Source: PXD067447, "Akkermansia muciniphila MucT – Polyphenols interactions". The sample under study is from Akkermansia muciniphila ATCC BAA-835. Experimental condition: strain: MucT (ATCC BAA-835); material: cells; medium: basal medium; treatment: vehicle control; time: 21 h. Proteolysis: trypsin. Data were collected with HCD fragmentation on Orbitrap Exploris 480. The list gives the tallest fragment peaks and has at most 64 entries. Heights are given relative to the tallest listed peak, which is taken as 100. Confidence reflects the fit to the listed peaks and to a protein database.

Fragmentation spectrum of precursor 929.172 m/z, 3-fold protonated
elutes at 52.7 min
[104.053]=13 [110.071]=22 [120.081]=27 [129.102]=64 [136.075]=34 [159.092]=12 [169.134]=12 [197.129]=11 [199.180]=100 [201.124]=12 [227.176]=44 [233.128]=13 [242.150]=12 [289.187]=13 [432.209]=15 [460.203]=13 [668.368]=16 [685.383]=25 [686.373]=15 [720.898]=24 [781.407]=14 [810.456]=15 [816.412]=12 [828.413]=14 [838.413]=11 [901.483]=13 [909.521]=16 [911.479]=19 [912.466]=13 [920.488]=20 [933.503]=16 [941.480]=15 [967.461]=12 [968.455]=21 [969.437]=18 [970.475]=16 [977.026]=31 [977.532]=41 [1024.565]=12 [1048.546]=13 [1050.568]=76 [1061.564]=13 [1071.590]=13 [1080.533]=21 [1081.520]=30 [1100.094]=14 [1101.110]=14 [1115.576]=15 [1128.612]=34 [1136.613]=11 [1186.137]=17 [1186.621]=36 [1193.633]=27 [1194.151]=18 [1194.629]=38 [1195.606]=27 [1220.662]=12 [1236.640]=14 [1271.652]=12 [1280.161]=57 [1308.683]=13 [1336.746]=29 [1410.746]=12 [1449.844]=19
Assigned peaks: 289.187 y3+; 668.368 y6+; 1024.565 y9+; 1336.746 y12+; 1449.844 y13+; 933.503 y17++; 977.026 y18++; 1050.568 y19++; 1100.094 y20++; 1128.612 y21++; 1186.137 y22++; 1236.640 y23++; 1280.161 y24++; 227.176 b2+; 686.373 b7+; 920.488 b9+; 129.102 y1-H2O+; 201.124 y2-NH3+; 1271.652 y24-NH3++; 199.180 a2+; 242.150 int. QL; 104.053 Imm-M; 110.071 Imm-H; 120.081 Imm-F; 977.532 y18++ isotope
Rank 1: LISTDGVFSMDGIIAQLDKIHELAAK
How sure: very likely
PTMs: none
Intensity explained: 52%
Backbone bonds with an ion: 13 of 25
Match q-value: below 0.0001
Protein: 2-amino-3-ketobutyrate coenzyme A ligase (kbl, B2ULD3)
Observed mass: 2784.494 Da
Order not fixed by the main ion series: M10-I13, A15-L17, D18-I20, H21-L23, A24-K26